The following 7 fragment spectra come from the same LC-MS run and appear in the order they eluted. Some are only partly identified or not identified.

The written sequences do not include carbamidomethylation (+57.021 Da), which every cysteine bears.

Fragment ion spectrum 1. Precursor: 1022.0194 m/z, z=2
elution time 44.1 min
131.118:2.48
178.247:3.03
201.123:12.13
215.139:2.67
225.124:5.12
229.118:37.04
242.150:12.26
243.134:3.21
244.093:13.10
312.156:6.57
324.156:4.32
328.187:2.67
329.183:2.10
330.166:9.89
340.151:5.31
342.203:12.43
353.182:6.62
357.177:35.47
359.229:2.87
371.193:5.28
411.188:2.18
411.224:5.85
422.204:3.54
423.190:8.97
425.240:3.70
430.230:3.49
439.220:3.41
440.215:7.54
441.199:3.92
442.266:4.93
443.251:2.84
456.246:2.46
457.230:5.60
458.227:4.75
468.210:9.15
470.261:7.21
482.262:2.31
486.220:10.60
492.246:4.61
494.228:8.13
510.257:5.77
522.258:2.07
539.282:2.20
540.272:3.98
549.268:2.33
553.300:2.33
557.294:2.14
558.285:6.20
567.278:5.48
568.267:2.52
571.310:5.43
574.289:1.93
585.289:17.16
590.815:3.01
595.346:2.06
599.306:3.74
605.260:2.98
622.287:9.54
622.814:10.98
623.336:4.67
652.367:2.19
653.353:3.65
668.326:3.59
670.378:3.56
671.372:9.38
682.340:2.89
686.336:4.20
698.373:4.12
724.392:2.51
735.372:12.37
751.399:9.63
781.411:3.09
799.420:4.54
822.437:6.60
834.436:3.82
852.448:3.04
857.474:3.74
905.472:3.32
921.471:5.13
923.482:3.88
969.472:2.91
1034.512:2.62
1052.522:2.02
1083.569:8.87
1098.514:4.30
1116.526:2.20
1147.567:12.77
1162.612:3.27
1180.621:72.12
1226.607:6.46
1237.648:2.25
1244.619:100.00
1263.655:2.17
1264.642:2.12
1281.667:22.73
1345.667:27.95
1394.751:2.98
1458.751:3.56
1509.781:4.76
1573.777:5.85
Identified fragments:
ion	m/z
a2	201.12
internal-IT	215.14
internal-EL-H2O	225.12
b2	229.12
internal-LQ	242.15
internal-EL	243.13
internal-QD	244.09
internal-DIT-H2O	312.16
internal-PPE	324.16
internal-DIT	330.17
b3	342.20
internal-ELQ-H2O	353.18
internal-LQD	357.18
internal-ELQ	371.19
internal-PPES	411.19
y3	423.19
y4-CH4SO	430.23
a4	442.27
internal-QDIT	458.23
b4	470.26
internal-ELQD	486.22
y4	494.23
internal-PPESV	510.26
a5	557.29
y5-CH4SO	558.29
b5-H2O	567.28
b5-NH3	568.27
y10 2+	574.29
b5	585.29
y11-CH4SO 2+	590.82
y5-NH3	605.26
y5	622.29
y11 2+	622.81
internal-PPESVL	623.34
a6	670.38
y6-CH4SO	671.37
b6	698.37
y6	735.37
b7-H2O	781.41
b7	799.42
y7	834.44
y8-CH4SO	857.47
y8	921.47
y10-CH4SO	1083.57
y10	1147.57
y11-CH4SO	1180.62
y11-H2O	1226.61
y11	1244.62
y12-CH4SO	1281.67
y12	1345.67
y13-CH4SO	1394.75
y13	1458.75
y14-CH4SO	1509.78
y14	1573.78
Proposed sequence: VELQDITPPESVLQAM[+15.9949]EK
ID confidence: 99%
Modifications: oxidation on M16; Formula: C88H147N21O32S; Bonds covered: 13 of 17

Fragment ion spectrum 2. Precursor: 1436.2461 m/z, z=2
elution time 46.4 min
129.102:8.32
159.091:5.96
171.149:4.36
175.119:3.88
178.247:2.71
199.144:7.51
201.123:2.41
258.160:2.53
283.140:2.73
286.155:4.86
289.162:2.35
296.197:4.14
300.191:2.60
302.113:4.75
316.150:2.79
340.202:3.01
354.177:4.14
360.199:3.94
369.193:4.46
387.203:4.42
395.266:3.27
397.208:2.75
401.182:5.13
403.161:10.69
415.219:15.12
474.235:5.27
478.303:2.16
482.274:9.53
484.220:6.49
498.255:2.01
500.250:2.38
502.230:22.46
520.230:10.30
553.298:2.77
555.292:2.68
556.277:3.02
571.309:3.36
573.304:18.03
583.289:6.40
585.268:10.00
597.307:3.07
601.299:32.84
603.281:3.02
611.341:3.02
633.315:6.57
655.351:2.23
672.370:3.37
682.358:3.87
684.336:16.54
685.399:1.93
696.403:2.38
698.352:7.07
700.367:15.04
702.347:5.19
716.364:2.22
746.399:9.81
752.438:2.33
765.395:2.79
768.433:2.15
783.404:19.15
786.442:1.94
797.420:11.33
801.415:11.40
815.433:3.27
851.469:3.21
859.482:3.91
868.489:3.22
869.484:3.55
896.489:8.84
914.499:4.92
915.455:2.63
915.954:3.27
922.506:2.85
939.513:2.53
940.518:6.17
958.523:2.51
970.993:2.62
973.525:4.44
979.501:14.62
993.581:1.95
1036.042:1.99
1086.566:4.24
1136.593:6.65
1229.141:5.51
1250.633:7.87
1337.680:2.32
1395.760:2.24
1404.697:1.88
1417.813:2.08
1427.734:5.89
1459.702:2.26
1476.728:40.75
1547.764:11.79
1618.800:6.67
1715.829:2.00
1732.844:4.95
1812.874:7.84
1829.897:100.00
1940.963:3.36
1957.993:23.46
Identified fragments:
ion	m/z
Imm-W	159.09
a2	171.15
y1	175.12
b2	199.14
internal-VT	201.12
internal-PNA	283.14
y2-NH3	286.16
b3	300.19
internal-DW	302.11
internal-VTD	316.15
internal-PNAA	354.18
y3	360.20
internal-WVT-H2O	369.19
internal-WVT	387.20
b4-H2O	397.21
internal-DWV	401.18
internal-TDW	403.16
b4	415.22
internal-VTDW	502.23
y4	520.23
a5	573.30
b5-H2O	583.29
b5	601.30
y5	633.32
a6	672.37
b6-H2O	682.36
b6	700.37
y6	746.40
b7-H2O	783.40
b7	801.42
y7	859.48
b8-H2O	896.49
b8	914.50
y16 2+	915.46
y16 2+ iso1	915.95
y17-NH3 2+	970.99
y8	973.53
y17 2+	979.50
y18 2+	1036.04
y19 2+	1086.57
y9	1136.59
y21 2+	1229.14
y10	1250.63
b13	1395.76
prec-NH3 2+	1427.73
y12-NH3	1459.70
y12	1476.73
y13	1547.76
y14	1618.80
y15-NH3	1715.83
y15	1732.84
y16-NH3	1812.87
y16	1829.90
y17-NH3	1940.96
y17	1957.99
Proposed sequence: VVTDWVTIKPNAAPENYNILICGQR
ID confidence: 99%
Modifications: only the fixed ones; Formula: C128H203N35O38S; Bonds covered: 21 of 24

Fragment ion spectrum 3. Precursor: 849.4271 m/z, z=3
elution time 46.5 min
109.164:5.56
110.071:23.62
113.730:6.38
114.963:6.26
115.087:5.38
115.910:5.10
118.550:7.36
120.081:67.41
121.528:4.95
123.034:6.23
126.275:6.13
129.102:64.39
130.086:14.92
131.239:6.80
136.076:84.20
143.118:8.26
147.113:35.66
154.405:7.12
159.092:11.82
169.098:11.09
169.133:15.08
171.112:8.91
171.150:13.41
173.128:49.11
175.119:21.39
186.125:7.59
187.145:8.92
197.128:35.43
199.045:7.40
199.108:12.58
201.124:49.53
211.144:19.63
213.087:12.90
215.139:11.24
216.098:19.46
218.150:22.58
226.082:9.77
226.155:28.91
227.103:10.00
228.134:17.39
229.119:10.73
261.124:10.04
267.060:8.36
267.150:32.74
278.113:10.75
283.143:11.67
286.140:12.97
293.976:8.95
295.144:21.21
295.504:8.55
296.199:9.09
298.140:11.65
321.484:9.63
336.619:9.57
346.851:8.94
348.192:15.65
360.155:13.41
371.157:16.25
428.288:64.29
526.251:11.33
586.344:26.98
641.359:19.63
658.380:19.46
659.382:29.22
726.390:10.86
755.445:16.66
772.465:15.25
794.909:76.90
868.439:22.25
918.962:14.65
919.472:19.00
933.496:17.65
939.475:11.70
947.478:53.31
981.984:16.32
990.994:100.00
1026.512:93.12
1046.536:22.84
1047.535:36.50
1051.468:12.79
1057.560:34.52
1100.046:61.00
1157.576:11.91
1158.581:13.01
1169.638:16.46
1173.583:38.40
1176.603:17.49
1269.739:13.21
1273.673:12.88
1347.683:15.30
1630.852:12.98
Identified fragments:
ion	m/z
Imm-F	120.08
Imm-Y	136.08
internal-GI-CO	143.12
internal-GI	171.11
a2	173.13
y1	175.12
b2	201.12
internal-ASG	216.10
internal-EV	229.12
internal-FF-CO	267.15
internal-EVG	286.14
internal-FF	295.14
b3	348.19
y5	586.34
y14 2+	794.91
y15 2+	868.44
y16 2+	918.96
y16 2+ iso1	919.47
y17 2+	947.48
y18-H2O 2+	981.98
y18 2+	990.99
y19 2+	1026.51
y20 2+	1100.05
y21 2+	1173.58
Proposed sequence: SIFFASGTFPQTYEVGIDASRPR
ID confidence: 90%
Modifications: none; Formula: C116H172N30O35; Bonds covered: 10 of 22

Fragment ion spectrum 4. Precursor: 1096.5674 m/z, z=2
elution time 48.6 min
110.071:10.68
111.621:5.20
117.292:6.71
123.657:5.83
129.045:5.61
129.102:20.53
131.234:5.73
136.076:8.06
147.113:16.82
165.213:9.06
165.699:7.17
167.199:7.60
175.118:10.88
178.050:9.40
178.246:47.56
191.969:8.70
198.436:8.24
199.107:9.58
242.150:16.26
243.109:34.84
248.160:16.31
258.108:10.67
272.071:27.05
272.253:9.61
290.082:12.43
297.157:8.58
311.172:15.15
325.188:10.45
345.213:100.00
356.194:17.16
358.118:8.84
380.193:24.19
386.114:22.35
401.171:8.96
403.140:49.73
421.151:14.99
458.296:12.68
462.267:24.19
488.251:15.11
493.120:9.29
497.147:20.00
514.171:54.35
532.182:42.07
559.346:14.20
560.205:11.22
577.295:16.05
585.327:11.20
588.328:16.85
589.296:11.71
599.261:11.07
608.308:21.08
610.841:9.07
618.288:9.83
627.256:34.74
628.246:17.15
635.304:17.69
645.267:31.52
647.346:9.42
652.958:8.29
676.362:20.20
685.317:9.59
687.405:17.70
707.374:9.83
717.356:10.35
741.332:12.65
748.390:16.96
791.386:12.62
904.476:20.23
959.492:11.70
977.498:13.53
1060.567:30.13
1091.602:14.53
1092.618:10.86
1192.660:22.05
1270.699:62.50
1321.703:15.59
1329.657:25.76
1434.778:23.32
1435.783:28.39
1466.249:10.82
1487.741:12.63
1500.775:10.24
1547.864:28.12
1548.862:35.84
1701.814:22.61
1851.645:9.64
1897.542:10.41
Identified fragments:
ion	m/z
y1-H2O	129.10
Imm-Y	136.08
y1	147.11
y2	248.16
b2-H2O	272.07
b2	290.08
y3	345.21
internal-NQI	356.19
b3-H2O	386.11
internal-CNQ	403.14
y4	458.30
b4-H2O	514.17
b4	532.18
y5	559.35
b5-H2O	627.26
b5-NH3	628.25
b5	645.27
y6	687.41
y10	1091.60
y11	1192.66
y12	1321.70
y13	1434.78
y13 iso1	1435.78
y14	1547.86
y14 iso1	1548.86
Proposed sequence: ECNQIILETGAYLQTIPTK
ID confidence: 99%
Modifications: only the fixed ones; Formula: C96H158N24O32S; Bonds covered: 13 of 18

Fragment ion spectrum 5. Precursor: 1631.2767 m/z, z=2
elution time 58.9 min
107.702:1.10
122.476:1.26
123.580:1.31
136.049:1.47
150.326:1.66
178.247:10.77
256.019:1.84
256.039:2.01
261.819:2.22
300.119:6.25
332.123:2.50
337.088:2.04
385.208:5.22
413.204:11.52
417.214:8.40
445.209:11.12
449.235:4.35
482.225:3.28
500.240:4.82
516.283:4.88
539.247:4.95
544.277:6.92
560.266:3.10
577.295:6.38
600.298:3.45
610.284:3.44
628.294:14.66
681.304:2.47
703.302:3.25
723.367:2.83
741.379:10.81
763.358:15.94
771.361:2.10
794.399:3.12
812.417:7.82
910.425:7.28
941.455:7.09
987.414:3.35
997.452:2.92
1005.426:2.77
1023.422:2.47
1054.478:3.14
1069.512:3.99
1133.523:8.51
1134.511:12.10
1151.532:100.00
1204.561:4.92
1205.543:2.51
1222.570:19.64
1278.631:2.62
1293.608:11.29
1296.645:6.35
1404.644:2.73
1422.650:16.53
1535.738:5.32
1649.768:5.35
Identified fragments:
ion	m/z
internal-PSD	300.12
b3	332.12
internal-ALAE	385.21
internal-PSDI	413.20
a4	417.21
b4	445.21
y4	449.24
a5	516.28
b5	544.28
y5-NH3	560.27
y5	577.30
y7	763.36
y8	910.43
y9	997.45
y10	1054.48
y11-H2O	1133.52
y11-NH3	1134.51
y11	1151.53
y12-H2O	1204.56
y12-NH3	1205.54
y12	1222.57
y13	1293.61
y14-H2O	1404.64
y14	1422.65
y15	1535.74
y16	1649.77
Proposed sequence: [-17.0265]-QYGLVPSDISGALAEQNIEAAPGSFGEQSNTK
ID confidence: 90%
Modifications: cyclisation to pyroglutamate on the N-terminus; Formula: C141H217N37O52; Bonds covered: 15 of 31

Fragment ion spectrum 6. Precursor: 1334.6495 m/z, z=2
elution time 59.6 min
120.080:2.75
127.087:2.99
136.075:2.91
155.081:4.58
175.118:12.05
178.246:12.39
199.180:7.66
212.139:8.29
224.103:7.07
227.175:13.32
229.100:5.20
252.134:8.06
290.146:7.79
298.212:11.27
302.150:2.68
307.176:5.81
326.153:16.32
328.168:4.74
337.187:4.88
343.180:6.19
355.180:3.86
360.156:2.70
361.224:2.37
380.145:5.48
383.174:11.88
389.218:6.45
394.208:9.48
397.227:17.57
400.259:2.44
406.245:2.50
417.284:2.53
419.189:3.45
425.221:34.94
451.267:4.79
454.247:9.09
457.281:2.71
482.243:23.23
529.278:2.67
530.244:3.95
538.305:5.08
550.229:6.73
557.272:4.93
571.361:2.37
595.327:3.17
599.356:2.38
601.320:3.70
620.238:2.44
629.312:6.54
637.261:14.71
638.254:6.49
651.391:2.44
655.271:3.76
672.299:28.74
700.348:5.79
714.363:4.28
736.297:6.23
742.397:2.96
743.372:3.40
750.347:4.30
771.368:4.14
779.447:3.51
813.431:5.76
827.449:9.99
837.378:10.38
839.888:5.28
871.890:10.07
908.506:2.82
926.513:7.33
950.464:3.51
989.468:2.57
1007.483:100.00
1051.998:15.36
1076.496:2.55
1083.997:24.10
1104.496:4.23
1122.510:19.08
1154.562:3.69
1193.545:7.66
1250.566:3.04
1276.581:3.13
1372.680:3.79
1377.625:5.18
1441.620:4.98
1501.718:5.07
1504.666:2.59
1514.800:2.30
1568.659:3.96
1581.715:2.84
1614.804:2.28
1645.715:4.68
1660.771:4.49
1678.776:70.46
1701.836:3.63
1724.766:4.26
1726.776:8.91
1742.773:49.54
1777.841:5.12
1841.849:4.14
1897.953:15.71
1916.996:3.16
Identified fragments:
ion	m/z
Imm-F	120.08
y1	175.12
a2	199.18
b2	227.18
internal-GPP	252.13
y2	290.15
b3	298.21
internal-FGP	302.15
internal-PPM	326.15
internal-PMV	328.17
internal-GPPM	383.17
internal-LAFG	389.22
y3	419.19
internal-PPMV	425.22
internal-PMVPG	482.24
y4	550.23
a6	571.36
b6	599.36
y5-NH3	620.24
internal-PMVPGF	629.31
y5	637.26
y6	750.35
b8	827.45
y7	837.38
b9-H2O	908.51
b9	926.51
y8	950.46
y9-H2O	989.47
y9	1007.48
y10-NH3	1104.50
y16-NH3	1724.77
Proposed sequence: ILAFGPPMVPGFTM[+15.9949]ANGLSISMEDR selected as M+1
ID confidence: 80%
Not ruled out: ILAFGPPMVPGFSM[+15.9949]ANGLSISM[+15.9949]QDR, 10%

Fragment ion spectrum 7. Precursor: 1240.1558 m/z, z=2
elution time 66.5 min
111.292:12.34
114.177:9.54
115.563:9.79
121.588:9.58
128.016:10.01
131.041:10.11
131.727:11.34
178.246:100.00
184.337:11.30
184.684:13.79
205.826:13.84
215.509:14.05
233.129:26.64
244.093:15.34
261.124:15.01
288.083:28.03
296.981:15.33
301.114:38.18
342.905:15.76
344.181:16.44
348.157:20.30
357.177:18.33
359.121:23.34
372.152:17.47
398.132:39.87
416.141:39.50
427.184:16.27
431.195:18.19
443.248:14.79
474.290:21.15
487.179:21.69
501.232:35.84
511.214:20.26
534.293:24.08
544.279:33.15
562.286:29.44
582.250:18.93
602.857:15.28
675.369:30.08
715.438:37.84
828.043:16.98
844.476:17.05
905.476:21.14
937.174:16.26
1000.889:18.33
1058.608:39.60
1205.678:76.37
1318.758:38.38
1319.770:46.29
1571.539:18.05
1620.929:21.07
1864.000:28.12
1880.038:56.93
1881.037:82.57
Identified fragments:
ion	m/z
internal-AGD	244.09
internal-GDD	288.08
b4	301.11
internal-TLE	344.18
internal-PYS	348.16
internal-LQD	357.18
internal-AGDD	359.12
b5-H2O	398.13
b5	416.14
y4	474.29
b6-H2O	511.21
internal-PYSTL	562.29
b7-H2O	582.25
internal-PYSTLI	675.37
y6	715.44
y7	844.48
y9	1058.61
y10	1205.68
y11	1318.76
y11 iso1	1319.77
y16	1880.04
y16 iso1	1881.04
Proposed sequence: GAGDDIAPYSTLIFTLELQDIVK
ID confidence: 90%
Modifications: none; Formula: C113H179N25O37; Bonds covered: 9 of 22

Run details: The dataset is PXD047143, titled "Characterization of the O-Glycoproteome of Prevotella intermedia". The analysed material came from Prevotella intermedia ATCC 25611 = DSM 20706. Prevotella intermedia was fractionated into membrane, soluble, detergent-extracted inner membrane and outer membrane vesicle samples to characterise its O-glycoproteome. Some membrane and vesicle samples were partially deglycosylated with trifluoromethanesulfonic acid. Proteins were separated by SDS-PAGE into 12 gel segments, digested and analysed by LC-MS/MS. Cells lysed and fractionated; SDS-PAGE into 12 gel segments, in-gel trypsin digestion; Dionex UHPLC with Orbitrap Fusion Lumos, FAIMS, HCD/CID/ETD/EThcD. Recorded for this sample: strain: ATCC 25611. The peptides come from proteins digested with trypsin. The spectra were recorded on Orbitrap Fusion Lumos.